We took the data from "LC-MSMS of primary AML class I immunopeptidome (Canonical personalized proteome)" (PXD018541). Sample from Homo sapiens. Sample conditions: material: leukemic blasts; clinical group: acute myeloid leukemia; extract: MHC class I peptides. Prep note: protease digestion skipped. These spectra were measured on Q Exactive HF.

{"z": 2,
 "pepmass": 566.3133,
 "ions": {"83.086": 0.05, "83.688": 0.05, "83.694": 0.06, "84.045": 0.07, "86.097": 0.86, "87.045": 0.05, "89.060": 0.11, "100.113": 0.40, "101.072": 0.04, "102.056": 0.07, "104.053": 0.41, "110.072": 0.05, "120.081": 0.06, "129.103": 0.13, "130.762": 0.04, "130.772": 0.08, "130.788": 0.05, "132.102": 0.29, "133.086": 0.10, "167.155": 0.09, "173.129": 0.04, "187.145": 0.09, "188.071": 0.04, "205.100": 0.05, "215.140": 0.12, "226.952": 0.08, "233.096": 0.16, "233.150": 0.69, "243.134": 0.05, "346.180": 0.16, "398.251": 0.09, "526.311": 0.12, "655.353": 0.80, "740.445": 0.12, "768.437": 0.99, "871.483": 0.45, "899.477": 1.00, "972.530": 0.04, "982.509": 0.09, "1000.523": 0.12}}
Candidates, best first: {"RLQQELMTL": 0.99}
Modifications: none; Elemental formula: C48H86N14O15S; Bond coverage: 6 of 8; Protein: Ubiquitin-conjugating enzyme E2 C (UBE2C, O00762); Taxon: Homo sapiens; Residues whose order the peaks leave open: R1-Q3
Fragment matches:
| m/z | ion |
|---|---|
| 84.045 | Imm-E-H2O |
| 86.097 | Imm-L/I |
| 101.072 | Imm-Q |
| 102.056 | Imm-E |
| 104.053 | Imm-M |
| 132.102 | y1 |
| 205.100 | internal MT-CO |
| 215.140 | y2-H2O |
| 233.096 | internal MT |
| 233.150 | y2 |
| 243.134 | internal EL |
| 346.180 | y3-H2O |
| 398.251 | b3 |
| 526.311 | b4 |
| 655.353 | b5 |
| 740.445 | a6 |
| 768.437 | b6 |
| 871.483 | a7 |
| 899.477 | b7 |
| 972.530 | a8 |
| 982.509 | b8-H2O |
| 1000.523 | b8 |